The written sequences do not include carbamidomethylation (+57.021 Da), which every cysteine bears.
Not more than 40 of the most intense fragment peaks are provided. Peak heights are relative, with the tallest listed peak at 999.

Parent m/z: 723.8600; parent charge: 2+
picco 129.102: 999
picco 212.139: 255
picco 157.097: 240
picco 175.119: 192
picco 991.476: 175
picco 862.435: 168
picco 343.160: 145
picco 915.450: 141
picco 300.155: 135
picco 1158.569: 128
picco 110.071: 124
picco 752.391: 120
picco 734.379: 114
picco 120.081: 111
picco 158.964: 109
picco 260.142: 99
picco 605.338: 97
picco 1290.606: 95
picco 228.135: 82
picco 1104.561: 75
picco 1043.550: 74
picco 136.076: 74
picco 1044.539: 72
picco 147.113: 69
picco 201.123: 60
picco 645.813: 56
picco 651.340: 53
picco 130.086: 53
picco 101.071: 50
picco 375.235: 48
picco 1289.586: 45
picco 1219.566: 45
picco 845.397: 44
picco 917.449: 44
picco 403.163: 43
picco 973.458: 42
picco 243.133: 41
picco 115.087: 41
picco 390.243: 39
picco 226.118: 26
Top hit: [Carbamyl]-LADLEQEQSSKR
ID confidence: secure
PTMs: carbamylation on the N-terminus; Formula: C58H99N19O24; Precursor mass error: -3.9 ppm; Explained intensity: 60%; Bond coverage: 9 of 11; Protein: Specifically androgen-regulated gene protein (SARG, Q9BW04)
Identified fragments: a1 129.102, b1 157.097, y1 175.119, y8 991.476, y7 862.435, b3 343.160, internal ADL 300.155, y6 734.379, y5 605.338, y11 1290.606, b2 228.135, y9 1104.561, y11++ 645.813, Q immonium 101.071, y7-NH3 845.397, y8-H2O 973.458, internal LE 243.133, y3 390.243

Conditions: Organism: Homo sapiens. Sample conditions: material: lung tissue; clinical group: adjacent non-tumor lung; method: label-free LC-MS/MS, Q Exactive, basic reversed-phase fractionation; fraction: bRPLC fraction 11. Proteins were proteolysed with trypsin. Fragmentation type: HCD.